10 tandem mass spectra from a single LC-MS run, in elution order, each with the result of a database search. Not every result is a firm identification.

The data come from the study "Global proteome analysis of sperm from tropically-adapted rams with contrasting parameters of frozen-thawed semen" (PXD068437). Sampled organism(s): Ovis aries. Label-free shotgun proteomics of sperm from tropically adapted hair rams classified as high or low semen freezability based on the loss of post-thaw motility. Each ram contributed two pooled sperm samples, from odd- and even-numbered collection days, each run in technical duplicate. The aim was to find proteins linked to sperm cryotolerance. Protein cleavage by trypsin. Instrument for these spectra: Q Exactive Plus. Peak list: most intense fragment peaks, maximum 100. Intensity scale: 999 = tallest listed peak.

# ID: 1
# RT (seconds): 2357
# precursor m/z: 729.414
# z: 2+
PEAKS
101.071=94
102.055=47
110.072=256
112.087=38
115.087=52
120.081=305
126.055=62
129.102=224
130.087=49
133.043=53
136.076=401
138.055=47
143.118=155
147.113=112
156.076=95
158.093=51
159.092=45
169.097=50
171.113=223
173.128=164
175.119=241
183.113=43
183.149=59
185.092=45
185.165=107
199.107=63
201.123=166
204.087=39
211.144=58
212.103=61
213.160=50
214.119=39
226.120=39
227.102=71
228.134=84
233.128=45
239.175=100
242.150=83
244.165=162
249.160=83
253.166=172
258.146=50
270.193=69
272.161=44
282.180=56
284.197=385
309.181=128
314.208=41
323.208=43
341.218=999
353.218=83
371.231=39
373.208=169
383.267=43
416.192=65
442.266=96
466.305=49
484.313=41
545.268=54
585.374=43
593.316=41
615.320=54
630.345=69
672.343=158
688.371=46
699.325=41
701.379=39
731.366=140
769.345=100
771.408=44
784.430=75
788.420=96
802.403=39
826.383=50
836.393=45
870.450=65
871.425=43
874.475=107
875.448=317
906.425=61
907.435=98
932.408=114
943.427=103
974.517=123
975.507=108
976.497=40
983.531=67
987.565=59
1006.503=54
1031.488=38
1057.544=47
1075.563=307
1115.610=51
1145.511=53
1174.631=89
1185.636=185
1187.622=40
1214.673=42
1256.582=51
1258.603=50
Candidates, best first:
1. LQVQISVAQSQVR isolated at M+2	85%
2. something else	15%
Molecular formula: C62H110N20O20
Cleavages seen: 6 of 12
Neutral mass: 1456.813 Da (M+2 peak)
Peak assignments:
- 101.071: Q immonium
- 112.087: R-NH3 immonium
- 158.093: y1-NH3
- 175.119: y1
- 242.150: b2
- 323.208: b3-H2O
- 341.218: b3
- 688.371: y6
- 874.475: y8
- 987.565: y9
- 1115.610: y10
- 1214.673: y11

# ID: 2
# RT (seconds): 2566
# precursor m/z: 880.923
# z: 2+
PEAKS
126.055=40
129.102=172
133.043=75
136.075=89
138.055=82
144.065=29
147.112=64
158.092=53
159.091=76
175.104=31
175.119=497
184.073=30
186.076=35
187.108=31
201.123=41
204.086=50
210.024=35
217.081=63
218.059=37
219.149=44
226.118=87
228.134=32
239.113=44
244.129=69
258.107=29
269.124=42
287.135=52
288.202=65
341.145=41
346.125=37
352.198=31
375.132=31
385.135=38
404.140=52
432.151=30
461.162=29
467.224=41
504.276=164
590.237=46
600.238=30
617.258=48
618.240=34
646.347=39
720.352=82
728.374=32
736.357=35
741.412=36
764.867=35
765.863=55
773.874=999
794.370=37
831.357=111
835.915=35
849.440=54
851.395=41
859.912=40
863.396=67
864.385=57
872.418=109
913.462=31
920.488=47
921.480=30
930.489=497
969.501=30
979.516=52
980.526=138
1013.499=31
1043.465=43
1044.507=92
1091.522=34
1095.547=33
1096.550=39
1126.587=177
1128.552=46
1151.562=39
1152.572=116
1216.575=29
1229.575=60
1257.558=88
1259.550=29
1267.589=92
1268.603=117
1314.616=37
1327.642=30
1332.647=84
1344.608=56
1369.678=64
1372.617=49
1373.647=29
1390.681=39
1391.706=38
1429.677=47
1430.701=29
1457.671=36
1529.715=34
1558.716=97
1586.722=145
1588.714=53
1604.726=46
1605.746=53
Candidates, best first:
1. VDC[Carbamidomethyl]GWGRPISESLER	99%
Molecular formula: C74H117N23O25S
Cleavages seen: 10 of 14
Neutral mass: 1759.831 Da
Peak assignments:
- 133.043: C(cam) immonium
- 158.092: y1-NH3
- 159.091: W immonium
- 175.119: y1
- 187.108: a2
- 201.123: internal-IS
- 217.081: internal-SE
- 218.059: internal-C[Carbamidomethyl]G
- 287.135: y2-NH3
- 375.132: b3
- 404.140: internal-C[Carbamidomethyl]GW
- 432.151: b4
- 461.162: internal-C[Carbamidomethyl]GWG
- 504.276: y4
- 590.237: a5
- 618.240: b5
- 720.352: y6
- 764.867: y13-H2O++
- 773.874: y13++
- 831.357: b7
- 872.418: parent-NH3++
- 913.462: y8-NH3
- 930.489: y8
- 1126.587: y10-NH3
- 1229.575: a11
- 1257.558: b11
- 1344.608: b12
- 1369.678: y12-NH3
- 1457.671: b13
- 1529.715: y13-NH3
- 1586.722: b14

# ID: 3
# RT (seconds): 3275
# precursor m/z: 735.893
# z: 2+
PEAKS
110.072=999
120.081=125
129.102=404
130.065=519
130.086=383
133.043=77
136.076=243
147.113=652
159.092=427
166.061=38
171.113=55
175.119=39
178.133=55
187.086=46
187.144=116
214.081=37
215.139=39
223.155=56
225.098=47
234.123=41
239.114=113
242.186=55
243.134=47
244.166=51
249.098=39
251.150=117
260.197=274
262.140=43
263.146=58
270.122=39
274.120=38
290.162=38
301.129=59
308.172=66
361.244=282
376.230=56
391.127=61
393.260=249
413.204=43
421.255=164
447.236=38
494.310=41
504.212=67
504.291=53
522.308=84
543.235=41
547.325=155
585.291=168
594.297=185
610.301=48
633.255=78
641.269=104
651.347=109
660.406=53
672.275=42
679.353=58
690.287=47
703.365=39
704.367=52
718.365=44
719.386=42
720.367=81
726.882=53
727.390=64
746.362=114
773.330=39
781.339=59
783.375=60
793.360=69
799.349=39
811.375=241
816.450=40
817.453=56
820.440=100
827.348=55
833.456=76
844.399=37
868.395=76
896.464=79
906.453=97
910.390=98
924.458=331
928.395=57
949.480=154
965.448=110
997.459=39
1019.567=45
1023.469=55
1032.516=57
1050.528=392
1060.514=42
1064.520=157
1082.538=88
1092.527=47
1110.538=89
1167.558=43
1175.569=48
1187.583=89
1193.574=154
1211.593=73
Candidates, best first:
1. LGLHTEC[Carbamidomethyl]LWTIK	99%
Molecular formula: C67H107N17O18S
Cleavages seen: 11 of 11
Neutral mass: 1469.771 Da
Peak assignments:
- 110.072: H immonium
- 129.102: y1-H2O
- 130.086: y1-NH3
- 133.043: C(cam) immonium
- 147.113: y1
- 159.092: W immonium
- 171.113: b2
- 187.144: internal-TI-CO
- 215.139: internal-TI
- 223.155: internal-LH-CO
- 239.114: internal-HT
- 242.186: y2-H2O
- 251.150: internal-LH
- 260.197: y2
- 274.120: internal-C[Carbamidomethyl]L
- 308.172: internal-GLH
- 361.244: y3
- 391.127: internal-TEC[Carbamidomethyl]
- 393.260: a4
- 421.255: b4
- 494.310: a5
- 504.212: internal-TEC[Carbamidomethyl]L
- 504.291: b5-H2O
- 522.308: b5
- 547.325: y4
- 585.291: y9-H2O++
- 594.297: y9++
- 651.347: b6
- 660.406: y5
- 679.353: y11++
- 726.882: parent-H2O++
- 727.390: parent-H2O++ 13C
- 793.360: b7-H2O
- 811.375: b7
- 820.440: y6
- 896.464: a8
- 906.453: b8-H2O
- 924.458: b8
- 949.480: y7
- 1032.516: y8-H2O
- 1050.528: y8
- 1082.538: a9
- 1092.527: b9-H2O
- 1110.538: b9
- 1187.583: y9
- 1193.574: b10-H2O
- 1211.593: b10

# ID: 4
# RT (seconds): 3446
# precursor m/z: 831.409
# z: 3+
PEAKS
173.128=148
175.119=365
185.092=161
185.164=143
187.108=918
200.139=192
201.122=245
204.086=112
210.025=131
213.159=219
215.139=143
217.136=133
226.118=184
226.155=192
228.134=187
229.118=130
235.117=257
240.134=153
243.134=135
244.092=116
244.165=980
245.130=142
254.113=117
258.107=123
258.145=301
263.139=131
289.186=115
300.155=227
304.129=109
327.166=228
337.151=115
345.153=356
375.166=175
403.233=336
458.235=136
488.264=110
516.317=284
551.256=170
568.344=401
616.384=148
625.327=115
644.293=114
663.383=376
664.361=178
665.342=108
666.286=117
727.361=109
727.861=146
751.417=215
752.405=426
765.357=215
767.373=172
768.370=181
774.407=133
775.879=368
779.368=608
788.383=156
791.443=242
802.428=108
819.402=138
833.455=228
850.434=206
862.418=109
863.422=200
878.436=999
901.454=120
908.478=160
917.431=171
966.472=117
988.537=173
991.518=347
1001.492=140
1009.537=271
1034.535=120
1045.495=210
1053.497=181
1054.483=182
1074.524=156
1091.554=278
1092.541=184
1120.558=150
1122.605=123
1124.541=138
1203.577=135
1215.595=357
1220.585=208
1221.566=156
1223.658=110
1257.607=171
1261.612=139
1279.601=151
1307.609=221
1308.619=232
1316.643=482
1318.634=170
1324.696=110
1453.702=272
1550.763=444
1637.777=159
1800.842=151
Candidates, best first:
1. SVASFSIYSPHTGIQEYQ[Ammonia-loss]NGVPK	40%
2. SVASFSIYSPHTGIQEYQN[Ammonia-loss]GVPK	35%
3. something else	25%
Neutral mass: 2491.205 Da
Peak assignments (first sequence):
- 187.108: b2
- 226.155: y2-H2O
- 240.134: b3-H2O
- 244.165: y2
- 258.145: b3
- 327.166: b4-H2O
- 625.327: y6
- 727.361: y13++
- 727.861: y13++ 13C
- 767.373: y14-NH3++
- 775.879: y14++
- 788.383: y7
- 819.402: y15++
- 917.431: y8
- 1045.495: y9
- 1074.524: y19++
- 1215.595: y11
- 1316.643: y12
- 1453.702: y13
- 1550.763: y14
- 1637.777: y15
- 1800.842: y16

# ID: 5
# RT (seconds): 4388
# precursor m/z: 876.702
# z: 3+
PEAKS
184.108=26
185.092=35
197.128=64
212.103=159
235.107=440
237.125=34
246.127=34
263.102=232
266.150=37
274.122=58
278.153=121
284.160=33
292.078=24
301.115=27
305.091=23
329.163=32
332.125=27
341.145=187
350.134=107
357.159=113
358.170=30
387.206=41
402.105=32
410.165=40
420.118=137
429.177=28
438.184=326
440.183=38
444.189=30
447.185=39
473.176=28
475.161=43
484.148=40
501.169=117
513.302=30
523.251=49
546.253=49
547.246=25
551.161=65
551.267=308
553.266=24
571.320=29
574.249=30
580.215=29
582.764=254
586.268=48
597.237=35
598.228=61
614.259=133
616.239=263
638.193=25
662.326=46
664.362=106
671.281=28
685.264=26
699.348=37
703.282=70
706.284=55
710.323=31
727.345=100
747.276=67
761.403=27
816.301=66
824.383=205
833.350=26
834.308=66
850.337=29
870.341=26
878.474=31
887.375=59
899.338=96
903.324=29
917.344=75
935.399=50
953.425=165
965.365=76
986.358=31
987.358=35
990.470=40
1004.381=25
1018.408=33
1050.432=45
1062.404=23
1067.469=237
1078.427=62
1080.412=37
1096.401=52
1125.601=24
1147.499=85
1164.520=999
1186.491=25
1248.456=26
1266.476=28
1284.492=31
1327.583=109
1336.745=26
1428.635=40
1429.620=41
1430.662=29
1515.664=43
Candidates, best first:
1. DFSPVC[Carbamidomethyl]GSDM[Oxidation]STYPNEC[Carbamidomethyl]ILC[Carbamidomethyl]MK isolated at M+1	90%
Molecular formula: C108H167N27O39S5
Cleavages seen: 17 of 21
Neutral mass: 2627.084 Da (M+1 peak)
Peak assignments:
- 184.108: internal-PN-CO
- 185.092: internal-SP
- 197.128: internal-PV
- 212.103: internal-PN
- 235.107: a2
- 246.127: internal-C[Carbamidomethyl]I-CO
- 263.102: b2
- 266.150: internal-SPV-H2O
- 274.122: internal-C[Carbamidomethyl]I
- 278.153: y2
- 284.160: internal-SPV
- 292.078: internal-C[Carbamidomethyl]M
- 305.091: internal-C[Carbamidomethyl]GS
- 332.125: b3-H2O
- 341.145: internal-PNE
- 350.134: b3
- 357.159: internal-PVC[Carbamidomethyl]
- 387.206: internal-C[Carbamidomethyl]IL
- 420.118: internal-C[Carbamidomethyl]GSD
- 429.177: b4-H2O
- 438.184: y3
- 444.189: internal-SPVC[Carbamidomethyl]
- 447.185: b4
- 546.253: b5
- 551.267: y4
- 574.249: y9-NH3++
- 582.764: y9++
- 614.259: internal-PNEC[Carbamidomethyl]I
- 616.239: internal-PVC[Carbamidomethyl]GSD
- 706.284: b6
- 727.345: internal-PNEC[Carbamidomethyl]IL
- 824.383: y6
- 850.337: b8
- 953.425: y7
- 965.365: b9
- 1050.432: y8-NH3
- 1067.469: y8
- 1147.499: y9-NH3
- 1164.520: y9
- 1327.583: y10
- 1428.635: y11
- 1515.664: y12

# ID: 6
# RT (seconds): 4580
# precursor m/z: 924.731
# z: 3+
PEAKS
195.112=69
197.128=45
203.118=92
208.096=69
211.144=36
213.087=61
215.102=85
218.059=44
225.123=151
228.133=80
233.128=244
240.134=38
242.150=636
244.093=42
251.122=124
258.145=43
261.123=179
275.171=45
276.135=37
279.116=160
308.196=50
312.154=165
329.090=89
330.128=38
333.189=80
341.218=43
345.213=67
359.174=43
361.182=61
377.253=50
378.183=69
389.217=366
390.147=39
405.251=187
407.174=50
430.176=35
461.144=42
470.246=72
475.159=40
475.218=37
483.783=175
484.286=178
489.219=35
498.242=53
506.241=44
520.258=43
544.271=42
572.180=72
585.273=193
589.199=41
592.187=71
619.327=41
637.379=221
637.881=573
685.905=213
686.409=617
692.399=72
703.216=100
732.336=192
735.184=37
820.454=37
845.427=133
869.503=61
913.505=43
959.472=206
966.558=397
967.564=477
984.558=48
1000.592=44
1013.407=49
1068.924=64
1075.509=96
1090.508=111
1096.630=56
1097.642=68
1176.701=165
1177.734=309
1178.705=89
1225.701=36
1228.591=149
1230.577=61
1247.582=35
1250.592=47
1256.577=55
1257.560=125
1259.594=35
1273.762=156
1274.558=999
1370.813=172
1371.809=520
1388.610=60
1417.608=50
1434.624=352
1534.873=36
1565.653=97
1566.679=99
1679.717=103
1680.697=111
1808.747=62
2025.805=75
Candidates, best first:
1. LQFMVQGC[Carbamidomethyl]ENMC[Carbamidomethyl]PSMNLFS[Formyl]HGTR	45%
2. LQFMVQGC[Carbamidomethyl]ENMC[Carbamidomethyl]PSMNLFSHGT[Formyl]R	35%
3. something else	20%
Neutral mass: 2771.171 Da
Peak assignments (first sequence):
- 225.123: b2-NH3
- 242.150: b2
- 333.189: y3
- 359.174: internal-MVQ
- 378.183: internal-FMV
- 389.217: b3
- 407.174: internal-QFM
- 430.176: internal-PSMN
- 461.144: internal-GC[Carbamidomethyl]EN
- 470.246: y4
- 475.159: internal-QGC[Carbamidomethyl]E
- 506.241: internal-QFMV
- 520.258: b4
- 585.273: y5
- 619.327: b5
- 732.336: y6
- 845.427: y7
- 959.472: y8
- 1013.407: y17++
- 1068.924: y18-NH3++
- 1090.508: y9
- 1256.577: y11-H2O
- 1257.560: y11-NH3
- 1417.608: y12-NH3
- 1434.624: y12
- 1565.653: y13
- 1679.717: y14
- 1808.747: y15
- 2025.805: y17

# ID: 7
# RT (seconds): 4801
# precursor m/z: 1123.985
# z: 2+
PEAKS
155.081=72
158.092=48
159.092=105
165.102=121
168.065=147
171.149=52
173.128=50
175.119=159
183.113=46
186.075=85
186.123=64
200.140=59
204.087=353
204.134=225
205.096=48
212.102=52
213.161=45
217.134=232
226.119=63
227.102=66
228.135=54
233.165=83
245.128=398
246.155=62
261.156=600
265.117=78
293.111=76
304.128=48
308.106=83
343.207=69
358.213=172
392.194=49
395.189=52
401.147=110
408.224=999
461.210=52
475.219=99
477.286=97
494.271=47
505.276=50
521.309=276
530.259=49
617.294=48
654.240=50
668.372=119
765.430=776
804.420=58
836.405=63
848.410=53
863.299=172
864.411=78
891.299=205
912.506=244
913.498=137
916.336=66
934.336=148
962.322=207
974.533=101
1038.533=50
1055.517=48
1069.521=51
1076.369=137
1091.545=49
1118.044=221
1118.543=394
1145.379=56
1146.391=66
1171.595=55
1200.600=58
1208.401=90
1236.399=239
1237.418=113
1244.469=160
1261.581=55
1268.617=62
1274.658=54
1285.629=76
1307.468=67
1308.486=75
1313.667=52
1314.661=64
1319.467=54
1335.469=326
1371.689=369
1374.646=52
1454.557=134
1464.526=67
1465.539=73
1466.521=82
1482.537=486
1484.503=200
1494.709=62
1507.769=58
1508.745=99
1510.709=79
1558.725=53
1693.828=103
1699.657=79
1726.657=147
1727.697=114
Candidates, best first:
1. FC[Carbamidomethyl]S[Formyl]ESDHANC[Carbamidomethyl]VFPFIFGGK	60%
2. FC[Carbamidomethyl]SES[Formyl]DHANC[Carbamidomethyl]VFPFIFGGK	25%
3. something else	15%
Neutral mass: 2245.955 Da
Peak assignments (first sequence):
- 186.123: y2-H2O
- 204.134: y2
- 205.096: internal-FG
- 217.134: internal-FP-CO
- 245.128: internal-FP
- 261.156: y3
- 308.106: b2
- 358.213: internal-PFI
- 392.194: internal-FPF
- 408.224: y4
- 505.276: internal-FPFI
- 521.309: y5
- 668.372: y6
- 765.430: y7
- 848.410: y15++
- 863.299: a7
- 891.299: b7
- 912.506: y8
- 934.336: a8
- 962.322: b8
- 1076.369: b9
- 1171.595: y10
- 1208.401: a10
- 1236.399: b10
- 1268.617: y11-NH3
- 1285.629: y11
- 1307.468: a11
- 1335.469: b11
- 1464.526: b12-H2O
- 1465.539: b12-H2O 13C
- 1482.537: b12
- 1726.657: b14

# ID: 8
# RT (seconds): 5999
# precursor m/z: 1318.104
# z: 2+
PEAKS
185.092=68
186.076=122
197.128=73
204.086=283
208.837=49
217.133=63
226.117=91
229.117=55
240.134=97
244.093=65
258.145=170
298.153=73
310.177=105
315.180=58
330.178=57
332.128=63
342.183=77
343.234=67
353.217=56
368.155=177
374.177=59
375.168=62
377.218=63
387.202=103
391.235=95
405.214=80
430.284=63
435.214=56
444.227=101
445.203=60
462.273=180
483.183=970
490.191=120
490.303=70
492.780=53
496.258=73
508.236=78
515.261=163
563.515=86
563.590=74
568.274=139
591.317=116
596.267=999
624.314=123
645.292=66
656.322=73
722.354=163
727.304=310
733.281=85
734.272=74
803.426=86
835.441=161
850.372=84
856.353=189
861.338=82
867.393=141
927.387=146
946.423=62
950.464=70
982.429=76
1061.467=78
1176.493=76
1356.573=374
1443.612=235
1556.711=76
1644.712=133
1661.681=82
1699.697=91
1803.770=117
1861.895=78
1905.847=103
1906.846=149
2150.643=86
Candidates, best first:
1. IGSIFGAWC[Carbamidomethyl]SLSPNYDQDGAWKY	90%
Molecular formula: C121H167N29O36S
Cleavages seen: 10 of 22
Neutral mass: 2634.193 Da
Peak assignments:
- 240.134: b3-H2O
- 258.145: b3
- 310.177: y2
- 353.217: b4-H2O
- 496.258: y3
- 624.314: y5
- 850.372: y7-NH3
- 867.393: y7
- 982.429: y8
- 1356.573: y11
- 1443.612: y12
- 1556.711: y13
- 1803.770: y15

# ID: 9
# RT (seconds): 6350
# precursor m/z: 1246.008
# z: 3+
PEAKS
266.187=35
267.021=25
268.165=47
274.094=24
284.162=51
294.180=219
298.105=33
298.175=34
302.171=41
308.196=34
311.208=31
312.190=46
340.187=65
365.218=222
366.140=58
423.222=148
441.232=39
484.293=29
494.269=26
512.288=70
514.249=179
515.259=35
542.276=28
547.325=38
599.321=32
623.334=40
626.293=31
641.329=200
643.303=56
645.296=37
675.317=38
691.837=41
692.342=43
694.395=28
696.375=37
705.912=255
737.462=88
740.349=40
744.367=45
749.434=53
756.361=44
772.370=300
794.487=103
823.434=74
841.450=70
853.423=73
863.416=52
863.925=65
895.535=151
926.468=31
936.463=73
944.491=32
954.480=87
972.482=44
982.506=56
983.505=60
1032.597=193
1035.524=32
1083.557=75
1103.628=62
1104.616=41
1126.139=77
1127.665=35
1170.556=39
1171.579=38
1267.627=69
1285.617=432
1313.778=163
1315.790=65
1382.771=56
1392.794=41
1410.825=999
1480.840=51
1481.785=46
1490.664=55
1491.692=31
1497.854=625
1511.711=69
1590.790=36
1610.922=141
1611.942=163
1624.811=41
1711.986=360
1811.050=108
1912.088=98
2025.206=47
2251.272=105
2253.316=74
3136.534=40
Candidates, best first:
1. SLPPVAFEMPLTSDPELTVTISPPLAHTGPGPVLVR	90%
Molecular formula: C171H275N41O50S
Cleavages seen: 17 of 35
Neutral mass: 3735.002 Da
Peak assignments:
- 268.165: internal-PVA
- 284.162: internal-LTS-H2O
- 294.180: internal-PPV
- 298.175: b3
- 302.171: internal-LTS
- 308.196: internal-LPP
- 312.190: internal-PLT
- 340.187: internal-PEL
- 365.218: internal-PPVA
- 441.232: internal-PELT
- 512.288: internal-PPVAF
- 514.249: internal-PLTSD
- 547.325: b6-H2O
- 641.329: internal-PPVAFE
- 675.317: internal-PVAFEM
- 694.395: b7-H2O
- 705.912: y14++
- 737.462: y7
- 749.434: y15++
- 794.487: y8
- 823.434: b8-H2O
- 841.450: b8
- 895.535: y9
- 944.491: a9
- 954.480: b9-H2O
- 972.482: b9
- 1032.597: y10
- 1103.628: y11
- 1126.139: y22++
- 1313.778: y13
- 1382.771: y27++
- 1392.794: y14-H2O
- 1410.825: y14
- 1480.840: y15-NH3
- 1497.854: y15
- 1610.922: y16
- 1711.986: y17
- 1811.050: y18
- 1912.088: y19
- 2025.206: y20
- 2251.272: y22

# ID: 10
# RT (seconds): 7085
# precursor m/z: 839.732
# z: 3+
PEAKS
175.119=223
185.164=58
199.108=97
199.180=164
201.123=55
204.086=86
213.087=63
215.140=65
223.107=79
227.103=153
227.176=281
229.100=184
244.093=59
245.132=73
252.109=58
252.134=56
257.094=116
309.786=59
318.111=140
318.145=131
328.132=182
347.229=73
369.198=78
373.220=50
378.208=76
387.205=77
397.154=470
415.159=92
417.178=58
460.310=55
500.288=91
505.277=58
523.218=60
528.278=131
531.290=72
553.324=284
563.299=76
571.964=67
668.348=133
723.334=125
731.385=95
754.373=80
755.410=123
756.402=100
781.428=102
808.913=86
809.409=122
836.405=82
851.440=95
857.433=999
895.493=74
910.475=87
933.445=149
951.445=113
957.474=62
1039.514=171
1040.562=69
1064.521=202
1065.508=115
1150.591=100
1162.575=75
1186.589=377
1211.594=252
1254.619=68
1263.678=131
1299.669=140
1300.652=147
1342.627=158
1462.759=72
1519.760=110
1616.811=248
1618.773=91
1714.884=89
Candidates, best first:
1. C[Pyro-carbamidomethyl]LASYPEPPGYIFEEIDALGHR	75%
2. something else	25%
Neutral mass: 2516.174 Da
Peak assignments:
- 175.119: y1
- 199.108: internal-PE-CO
- 227.103: internal-PE
- 229.100: a2
- 252.134: internal-PPG
- 257.094: b2
- 318.145: internal-PGY
- 328.132: b3
- 369.198: y3
- 397.154: b4-H2O
- 415.159: b4
- 528.278: internal-PPGYI
- 553.324: y5
- 668.348: y6
- 781.428: y7
- 808.913: y14++
- 809.409: y14++ 13C
- 857.433: y15++
- 910.475: y8
- 1039.514: y9
- 1186.589: y10
- 1299.669: y11
- 1462.759: y12
- 1519.760: y13
- 1616.811: y14